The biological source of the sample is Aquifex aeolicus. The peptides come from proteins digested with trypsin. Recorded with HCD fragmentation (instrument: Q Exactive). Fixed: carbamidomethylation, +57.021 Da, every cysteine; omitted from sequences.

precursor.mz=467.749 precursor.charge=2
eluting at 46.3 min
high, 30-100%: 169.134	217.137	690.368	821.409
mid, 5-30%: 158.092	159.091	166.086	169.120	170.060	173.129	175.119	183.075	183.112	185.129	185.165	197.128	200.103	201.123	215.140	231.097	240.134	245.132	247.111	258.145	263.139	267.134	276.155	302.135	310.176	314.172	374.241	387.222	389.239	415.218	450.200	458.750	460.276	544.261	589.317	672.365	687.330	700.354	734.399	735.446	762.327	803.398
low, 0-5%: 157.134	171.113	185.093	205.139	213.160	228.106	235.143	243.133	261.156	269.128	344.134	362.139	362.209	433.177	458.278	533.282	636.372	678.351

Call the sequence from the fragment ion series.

At charge 2+, a precursor m/z of 467.749 gives a neutral mass of 933.483 Da.

y fragments, read from the C-terminus, starting with one water and one proton (19.018):
y2 276.155: +257.137 = a gap that may be E + K, or R + T (this step gives no order)
y3 389.239: +113.084 = L/I
y4 460.276: +71.037 = A
y5 589.317: +129.041 = E
y6 690.368: +101.051 = T
y7 821.409: +131.041 = M
Whole peptide (MH+) minus the last y ion: 113.08 = L/I

Putting the steps together: LMTEAL[257.137]. This is not a full sequence. Any L could be I.

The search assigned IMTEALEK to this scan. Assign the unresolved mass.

257.137 = EK (calculated 257.138)
Peptide mass: 933.484 Da (calculated).

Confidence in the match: 0.99
Ions assigned:
276.155 → y2 +EK
389.239 → y3 +L
460.276 → y4 +A
589.317 → y5 +E
690.368 → y6 +T
821.409 → y7 +M
245.132 → b2 +IM
258.145 → y2-H2O
803.398 → y7-H2O
217.137 → a2
157.134 → int AL-CO
185.129 → int AL
215.140 → int LE-CO
231.097 → int TE
243.133 → int LE
302.135 → int TEA
314.172 → int EAL
362.139 → int MTE
415.218 → int TEAL
433.177 → int MTEA